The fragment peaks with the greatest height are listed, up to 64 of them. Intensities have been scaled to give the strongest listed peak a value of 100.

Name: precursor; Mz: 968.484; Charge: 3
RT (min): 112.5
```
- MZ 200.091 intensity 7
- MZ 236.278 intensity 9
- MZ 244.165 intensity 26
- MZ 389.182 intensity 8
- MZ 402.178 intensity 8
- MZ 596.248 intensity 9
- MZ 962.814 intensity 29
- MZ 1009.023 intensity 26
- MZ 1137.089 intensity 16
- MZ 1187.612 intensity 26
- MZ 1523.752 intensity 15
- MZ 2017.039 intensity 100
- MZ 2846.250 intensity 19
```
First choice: QSWQTQQPSLYSRLDLAWDGIGEPK - 0.60
Measured neutral mass: 2902.430 Da
Assignments:
```
- MZ 200.091 intensity 7 annotation n/a
- MZ 236.278 intensity 9 annotation n/a
- MZ 244.165 intensity 26 annotation y2
- MZ 389.182 intensity 8 annotation n/a
- MZ 402.178 intensity 8 annotation b3
- MZ 596.248 intensity 9 annotation n/a
- MZ 962.814 intensity 29 annotation p-NH3+++
- MZ 1009.023 intensity 26 annotation y18++
- MZ 1137.089 intensity 16 annotation y20++
- MZ 1187.612 intensity 26 annotation y21++
- MZ 1523.752 intensity 15 annotation n/a
- MZ 2017.039 intensity 100 annotation y18
- MZ 2846.250 intensity 19 annotation n/a
```

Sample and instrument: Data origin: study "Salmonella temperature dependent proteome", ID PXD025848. Species of origin: Salmonella enterica subsp. enterica serovar Typhimurium str. 14028S. Recorded for this sample: strain: 14028s (NCTC 12023); genotype: wild type; material: whole cell lysate; treatment: growth temperature 20 °C; medium: LB medium. The peptides result from digestion with trypsin. Which instrument? Q Exactive.